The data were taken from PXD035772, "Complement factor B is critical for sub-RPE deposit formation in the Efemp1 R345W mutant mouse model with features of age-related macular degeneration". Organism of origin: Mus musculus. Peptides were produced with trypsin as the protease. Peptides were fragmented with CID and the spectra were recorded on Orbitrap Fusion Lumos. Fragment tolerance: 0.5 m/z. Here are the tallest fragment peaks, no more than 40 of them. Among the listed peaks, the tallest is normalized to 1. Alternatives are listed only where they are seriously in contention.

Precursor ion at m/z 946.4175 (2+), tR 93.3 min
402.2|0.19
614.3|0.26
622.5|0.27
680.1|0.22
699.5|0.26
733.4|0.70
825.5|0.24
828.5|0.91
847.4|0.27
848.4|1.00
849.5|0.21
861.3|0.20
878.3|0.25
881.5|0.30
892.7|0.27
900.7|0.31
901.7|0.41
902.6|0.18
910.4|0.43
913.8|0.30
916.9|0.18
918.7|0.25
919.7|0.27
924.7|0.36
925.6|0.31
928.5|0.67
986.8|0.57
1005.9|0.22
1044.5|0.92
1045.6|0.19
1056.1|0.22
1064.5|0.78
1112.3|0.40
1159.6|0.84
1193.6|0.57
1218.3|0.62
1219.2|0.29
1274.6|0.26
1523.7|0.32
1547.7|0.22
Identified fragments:
699.5  y(6)
733.4  b(4)
828.5  y(7)
848.4  b(5)
849.5  b(5) iso1
1044.5  y(9)
1045.6  y(9) iso1
1064.5  b(7)
1159.6  y(10)
1193.6  b(8)
1274.6  y(11)
1523.7  b(11)
1547.7  y(13)
ID: (+229.16)-DC(+57.02)LDDTDEIGC(+57.02)PPR
Estimated confidence: confident
Modifications: a TMT 6/10/11-plex tag on the N-terminus, carbamidomethylation on C2 and carbamidomethylation on C11; Formula: C73[13C]4H123N20[15N]O30S2; Monoisotopic mass: 1890.8291 Da; Mass error: -4.6 ppm; Intensity explained: 46%; Bonds covered: 7 of 13; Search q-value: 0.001; Precursor neutral mass: 1890.820 Da; Residues the ladder does not order: C2-L3, T6-D7, I9-C11, P12-R14